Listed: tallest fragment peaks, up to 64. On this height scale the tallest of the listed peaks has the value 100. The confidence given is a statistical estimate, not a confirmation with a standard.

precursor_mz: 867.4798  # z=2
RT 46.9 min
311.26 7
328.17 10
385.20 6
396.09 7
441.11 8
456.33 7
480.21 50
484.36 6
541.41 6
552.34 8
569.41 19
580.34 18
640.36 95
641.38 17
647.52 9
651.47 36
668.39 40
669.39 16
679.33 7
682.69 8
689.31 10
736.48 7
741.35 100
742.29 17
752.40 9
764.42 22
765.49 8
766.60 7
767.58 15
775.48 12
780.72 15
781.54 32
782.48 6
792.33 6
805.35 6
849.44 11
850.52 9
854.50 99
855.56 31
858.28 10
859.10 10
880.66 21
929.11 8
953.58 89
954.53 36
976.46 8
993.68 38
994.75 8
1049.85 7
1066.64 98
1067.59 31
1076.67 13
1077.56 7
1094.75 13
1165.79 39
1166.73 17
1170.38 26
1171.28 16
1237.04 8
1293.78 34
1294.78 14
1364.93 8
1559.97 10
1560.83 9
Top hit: AINAAQVIVLTC[Carbamidomethyl]PAHR
P(correct): 99%
Competing matches: nothing close
Mods: carbamidomethylation on C12; Calculated mass: 1732.9407 Da; Precursor error: +2.5 ppm; Intensity explained: 81%; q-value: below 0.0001; Residues the ladder does not order: A1-I2, N3-A4, P13-H15
Identified fragments:
480.21,y4
640.36,y5
741.35,y6
854.50,y7
953.58,y8
1066.64,y9
1165.79,y10
1293.78,y11
647.52,y11^2
1364.93,y12
775.48,y14^2
569.41,b6
668.39,b7
781.54,b8
880.66,b9
993.68,b10
1094.75,b11
1559.97,b15
780.72,b15^2
552.34,b6-17
651.47,b7-17
764.42,b8-17
1076.67,b11-18
541.41,a6
641.38,y5 13C
669.39,b7 13C
742.29,y6 13C
765.49,b8-17 13C
782.48,b8 13C
855.56,y7 13C
954.53,y8 13C
994.75,b10 13C
1067.59,y9 13C
1077.56,b11-18 13C
1166.73,y10 13C
1294.78,y11 13C
1560.83,b15 13C

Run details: The sample was prepared from Cutibacterium granulosum DSM 20700. Enzyme: trypsin. The peptide ions were fragmented by CID; the mass spectrometer was Orbitrap Fusion Lumos. Expect fragment mass errors of up to 0.5 m/z.